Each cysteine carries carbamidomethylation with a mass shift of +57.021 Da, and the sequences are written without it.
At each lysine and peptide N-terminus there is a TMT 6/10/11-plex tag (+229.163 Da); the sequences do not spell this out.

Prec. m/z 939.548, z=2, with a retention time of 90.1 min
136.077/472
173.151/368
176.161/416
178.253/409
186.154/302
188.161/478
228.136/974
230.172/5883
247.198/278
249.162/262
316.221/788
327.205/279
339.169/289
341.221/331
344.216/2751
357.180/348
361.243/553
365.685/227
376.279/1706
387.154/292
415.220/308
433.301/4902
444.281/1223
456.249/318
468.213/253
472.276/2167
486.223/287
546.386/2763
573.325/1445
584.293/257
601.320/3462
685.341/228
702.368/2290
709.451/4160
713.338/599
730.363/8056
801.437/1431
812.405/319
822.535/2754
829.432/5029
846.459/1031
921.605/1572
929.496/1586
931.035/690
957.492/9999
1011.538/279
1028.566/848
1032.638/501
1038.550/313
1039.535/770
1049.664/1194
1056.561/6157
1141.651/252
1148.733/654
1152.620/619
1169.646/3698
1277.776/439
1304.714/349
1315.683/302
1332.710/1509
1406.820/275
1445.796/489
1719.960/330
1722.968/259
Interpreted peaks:
376.279 → y(1)
433.301 → y(2)
546.386 → y(3)
709.451 → y(4)
822.535 → y(5)
921.605 → y(6)
1049.664 → y(7)
1148.733 → y(8)
1277.776 → y(9)
1406.820 → y(10)
344.216 → b(1)
472.276 → b(2)
601.320 → b(3)
730.363 → b(4)
829.432 → b(5)
957.492 → b(6)
1056.561 → b(7)
1169.646 → b(8)
1332.710 → b(9)
1445.796 → b(10)
1032.638 → y(7)-NH3
584.293 → b(3)-NH3
713.338 → b(4)-NH3
812.405 → b(5)-NH3
1038.550 → b(7)-H2O
1039.535 → b(7)-NH3
1152.620 → b(8)-NH3
1315.683 → b(9)-NH3
316.221 → a(1)
444.281 → a(2)
573.325 → a(3)
702.368 → a(4)
801.437 → a(5)
929.496 → a(6)
1028.566 → a(7)
1141.651 → a(8)
1304.714 → a(9)
931.035 → prec-NH3^2+
228.136 → int. VQ
327.205 → int. VQV
339.169 → int. EVQ-H2O
341.221 → int. QVI
357.180 → int. EVQ
387.154 → int. QEE
456.249 → int. EVQV
486.223 → int. QEEV
136.077 → immonium Y
230.172 → cleaved tag
Top candidate: NQEEVQVIYIGK (99%)
Mods: only the fixed ones
Calculated monoisotopic mass: 1877.0664 Da
Explained intensity: 94%
Cleavages seen: 11 of 11
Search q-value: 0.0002
Source protein: Uncharacterized protein (Dhaf_4042, B8FT36)
Location: 48-59
Residues the ladder does not order: none

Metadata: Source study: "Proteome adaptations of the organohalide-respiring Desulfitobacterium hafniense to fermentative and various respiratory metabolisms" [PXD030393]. The sample under study is from Desulfitobacterium hafniense DCB-2. Conditions of this sample: strain: DCB-2; material: cells; extract: OFF-Gel peptide fraction; fraction: 02. The protease used was trypsin. MS/MS on Orbitrap Fusion Lumos, fragmentation by HCD.